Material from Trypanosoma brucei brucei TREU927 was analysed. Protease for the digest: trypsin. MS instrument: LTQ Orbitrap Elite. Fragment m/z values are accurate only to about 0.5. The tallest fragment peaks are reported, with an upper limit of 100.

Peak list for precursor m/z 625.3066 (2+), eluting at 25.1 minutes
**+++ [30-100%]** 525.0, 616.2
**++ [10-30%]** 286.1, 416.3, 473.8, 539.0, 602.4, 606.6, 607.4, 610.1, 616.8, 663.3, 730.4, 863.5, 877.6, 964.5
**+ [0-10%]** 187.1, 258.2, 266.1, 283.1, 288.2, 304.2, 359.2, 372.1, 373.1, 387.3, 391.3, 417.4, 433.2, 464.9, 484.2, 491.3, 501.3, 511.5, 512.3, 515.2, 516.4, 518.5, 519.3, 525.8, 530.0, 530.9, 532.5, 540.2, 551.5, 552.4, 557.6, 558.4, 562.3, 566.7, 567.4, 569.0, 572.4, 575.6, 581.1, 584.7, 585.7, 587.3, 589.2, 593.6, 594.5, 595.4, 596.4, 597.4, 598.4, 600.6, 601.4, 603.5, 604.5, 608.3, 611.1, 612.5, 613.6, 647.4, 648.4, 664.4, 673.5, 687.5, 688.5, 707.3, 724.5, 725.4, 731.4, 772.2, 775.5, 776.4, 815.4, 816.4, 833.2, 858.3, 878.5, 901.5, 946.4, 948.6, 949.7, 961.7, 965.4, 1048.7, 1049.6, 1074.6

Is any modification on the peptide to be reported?
No reportable modification.

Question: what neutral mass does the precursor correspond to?
1248.599 Da, which is the difference m/z − 1.00728 multiplied by 2.

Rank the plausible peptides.
1. VWTSLTEEER [very strong]

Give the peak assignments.
616.2,precursor-H2O++
964.5,y8
416.3,y3-NH3
663.3,y5
286.1,b2
473.8,y8-H2O++
863.5,y7
965.4,y8 13C
562.3,y4
359.2,a3
258.2,a2
587.3,b5
776.4,y6
387.3,b3
664.4,y5 13C
304.2,y2
417.4,y3-NH3 13C
688.5,b6
433.2,y3

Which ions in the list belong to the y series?
y2, y3, y4, y5, y6, y7 and y8.